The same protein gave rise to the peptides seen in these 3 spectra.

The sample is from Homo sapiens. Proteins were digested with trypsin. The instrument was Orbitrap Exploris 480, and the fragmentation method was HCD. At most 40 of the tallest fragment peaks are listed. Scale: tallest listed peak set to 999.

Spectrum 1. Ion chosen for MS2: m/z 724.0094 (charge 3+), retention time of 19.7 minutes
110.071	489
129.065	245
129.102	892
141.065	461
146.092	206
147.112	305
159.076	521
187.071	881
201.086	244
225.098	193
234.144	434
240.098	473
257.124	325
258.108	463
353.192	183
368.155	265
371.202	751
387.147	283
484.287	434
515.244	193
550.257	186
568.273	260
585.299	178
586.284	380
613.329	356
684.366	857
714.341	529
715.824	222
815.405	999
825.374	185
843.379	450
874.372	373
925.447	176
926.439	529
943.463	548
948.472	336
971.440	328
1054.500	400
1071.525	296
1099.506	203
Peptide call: ADAEKAQEQQQQMAELHSK
How sure: 99%
Peak identities: y1 (147.112), y2 (234.144), y3 (371.202), y4 (484.287), y5 (613.329), y6 (684.366), y7 (815.405), y8 (943.463), y9 (1071.525), b2 (187.071), b3 (258.108), b4 (387.147), b5 (515.244), b6 (586.284), b7 (714.341), b8 (843.379), b9 (971.440), b10 (1099.506), b10 2+ (550.257), y1-H2O (129.102), y3-H2O (353.192), y8-H2O (925.447), y8-NH3 (926.439), y9-NH3 (1054.500), b3-H2O (240.098), b6-H2O (568.273), b8-H2O (825.374), a2 (159.076), internal AE (201.086), internal HS (225.098), internal QQ (257.124), H immonium (110.071)

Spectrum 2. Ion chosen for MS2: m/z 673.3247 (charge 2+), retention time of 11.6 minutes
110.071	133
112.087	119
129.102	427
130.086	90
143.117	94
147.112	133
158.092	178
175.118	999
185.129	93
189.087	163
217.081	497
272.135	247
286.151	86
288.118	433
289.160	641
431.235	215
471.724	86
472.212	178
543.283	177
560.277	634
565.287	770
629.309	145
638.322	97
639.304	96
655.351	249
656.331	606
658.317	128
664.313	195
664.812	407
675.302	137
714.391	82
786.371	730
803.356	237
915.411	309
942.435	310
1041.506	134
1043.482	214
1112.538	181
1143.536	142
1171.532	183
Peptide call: SEAVRQDEQQR
How sure: 99%
Peak identities: y1 (175.118), y3 (431.235), y4 (560.277), y5 (675.302), y6 (803.356), y9 2+ (565.287), b2 (217.081), b3 (288.118), b5 (543.283), b7 (786.371), b8 (915.411), b10 (1171.532), y1-NH3 (158.092), y2-NH3 (286.151), y7-NH3 (942.435), y7-NH3 2+ (471.724), y8-NH3 (1041.506), y9-NH3 (1112.538), a2 (189.087), a10 (1143.536), prec-H2O 2+ (664.313), prec-NH3 2+ (664.812), R-NH3 immonium (112.087)

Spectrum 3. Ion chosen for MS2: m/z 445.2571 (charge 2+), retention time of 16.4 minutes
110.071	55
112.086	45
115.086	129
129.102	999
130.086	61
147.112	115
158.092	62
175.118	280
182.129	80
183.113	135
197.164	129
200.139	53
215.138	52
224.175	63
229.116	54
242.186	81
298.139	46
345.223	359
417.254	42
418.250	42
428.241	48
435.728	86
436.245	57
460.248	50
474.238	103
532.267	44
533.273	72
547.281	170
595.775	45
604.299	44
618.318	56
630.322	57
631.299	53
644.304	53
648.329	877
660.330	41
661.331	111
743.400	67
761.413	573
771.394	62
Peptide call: KLTSDLGR
How sure: 99%
Peak identities: y1 (175.118), y3 (345.223), y4 (460.248), y5 (547.281), y6 (648.329), y7 (761.413), b2 (242.186), y1-NH3 (158.092), y6-H2O (630.322), y6-NH3 (631.299), y7-H2O (743.400), b2-H2O (224.175), internal LT (215.138), internal DL (229.116), R-NH3 immonium (112.086)

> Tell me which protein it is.
Ribosome-binding protein 1 (RRBP1, Q9P2E9).

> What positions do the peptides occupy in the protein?
SEAVRQDEQQR (842-852), ADAEKAQEQQQQMAELHSK (903-921), KLTSDLGR (1358-1365).

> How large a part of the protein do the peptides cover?
A total of 38 of 1410 residues (3%).